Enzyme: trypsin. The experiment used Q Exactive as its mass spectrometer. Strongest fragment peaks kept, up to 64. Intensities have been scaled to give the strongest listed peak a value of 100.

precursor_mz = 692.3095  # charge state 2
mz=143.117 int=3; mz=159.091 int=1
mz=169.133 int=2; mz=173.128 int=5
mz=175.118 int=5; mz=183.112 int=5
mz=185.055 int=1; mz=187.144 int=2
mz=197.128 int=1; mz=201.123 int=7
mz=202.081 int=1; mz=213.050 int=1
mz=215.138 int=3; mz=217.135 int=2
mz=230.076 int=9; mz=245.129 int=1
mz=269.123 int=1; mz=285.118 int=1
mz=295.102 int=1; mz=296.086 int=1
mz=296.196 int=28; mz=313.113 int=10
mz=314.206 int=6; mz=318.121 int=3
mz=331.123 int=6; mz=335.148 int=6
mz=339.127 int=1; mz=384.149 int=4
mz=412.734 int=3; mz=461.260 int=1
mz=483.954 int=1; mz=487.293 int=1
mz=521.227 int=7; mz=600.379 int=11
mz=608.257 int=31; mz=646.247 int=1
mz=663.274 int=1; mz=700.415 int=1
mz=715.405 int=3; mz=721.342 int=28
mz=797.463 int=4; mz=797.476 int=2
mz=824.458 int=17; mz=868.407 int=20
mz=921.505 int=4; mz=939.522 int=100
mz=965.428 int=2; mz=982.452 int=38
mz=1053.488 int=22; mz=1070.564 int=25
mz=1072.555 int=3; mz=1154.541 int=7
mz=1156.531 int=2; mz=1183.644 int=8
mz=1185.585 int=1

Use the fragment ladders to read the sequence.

Precursor: m/z 692.3095; charge: 2+; neutral mass: 1382.604 Da.

y series, reading in from the C-terminus, initial value water plus a proton (19.018):
y1 175.118: +156.100 = R
y2 335.148: +160.030 = C(+57.02)
y3 521.227: +186.079 = W
y4 608.257: +87.030 = S
y5 721.342: +113.085 = L/I
y6 868.407: +147.065 = F
y7 982.452: +114.045 = N
y8 1053.488: +71.036 = A
y9 1154.541: +101.053 = T
Whole peptide (MH+) minus the last y ion: 229.07 = a gap, perhaps D + N

In the b series, reading runs from the N-terminus and begins at a proton (1.007):
b2 230.076: +229.069 = a gap, perhaps D + N
b3 331.123: +101.047 = T
b ion 663.274: +332.151 = residues not identified by this step

Combined: [229.069 Da]TANFLSWC(+57.02)R. These steps give only the mass of each gap. L is written for L/I.

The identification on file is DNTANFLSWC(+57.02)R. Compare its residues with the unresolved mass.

DN accounts for the 229.069 gap (calc. 229.070).
Whole peptide: calculated 1382.604 Da, measured 1382.604.

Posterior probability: 99%
Matched peaks: 175.118 -> y1 +R, 335.148 -> y2 +C(+57.02), 521.227 -> y3 +W, 608.257 -> y4 +S, 721.342 -> y5 +L, 868.407 -> y6 +F, 982.452 -> y7 +N, 1053.488 -> y8 +A, 1154.541 -> y9 +T, 230.076 -> b2 +DN, 331.123 -> b3 +T, 663.274 -> b6 +ANF, 318.121 -> y2-NH3, 965.428 -> y7-NH3, 213.050 -> b2-NH3, 313.113 -> b3-H2O, 384.149 -> b4-H2O, 646.247 -> b6-NH3, 202.081 -> a2, 173.128 -> internal LS-CO, 183.112 -> internal LS-H2O, 201.123 -> internal LS, 159.091 -> imm(W)